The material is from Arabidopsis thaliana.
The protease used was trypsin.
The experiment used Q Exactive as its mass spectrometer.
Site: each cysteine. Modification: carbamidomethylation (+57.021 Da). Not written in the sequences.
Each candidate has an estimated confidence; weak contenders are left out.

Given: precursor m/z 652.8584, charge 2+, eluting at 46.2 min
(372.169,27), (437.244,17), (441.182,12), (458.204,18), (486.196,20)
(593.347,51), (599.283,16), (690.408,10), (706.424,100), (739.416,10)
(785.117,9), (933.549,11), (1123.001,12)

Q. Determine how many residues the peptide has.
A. The peptide is 11 residues long.

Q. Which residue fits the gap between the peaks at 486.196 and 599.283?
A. Taking the difference yields 113.087, in agreement with leucine or isoleucine (L/I), residue mass 113.084.

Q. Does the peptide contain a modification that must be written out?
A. Yep: cyclisation to pyroglutamate on the N-terminus and oxidation on M3.

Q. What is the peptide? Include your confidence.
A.
1) [-17.0265]-QLM[+15.9949]NILGVVYR | near certain, 99%

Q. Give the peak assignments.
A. {"y_3": 437.244, "a_4": 458.204, "b_4": 486.196, "y_5": 593.347, "b_5": 599.283, "y_6": 706.424, "y_8": 933.549}

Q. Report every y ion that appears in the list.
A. y3, y5, y6 and y8.

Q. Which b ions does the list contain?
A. b4 and b5.

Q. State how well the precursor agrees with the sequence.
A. m/z (calc) = 652.8552; error = +4.9 ppm.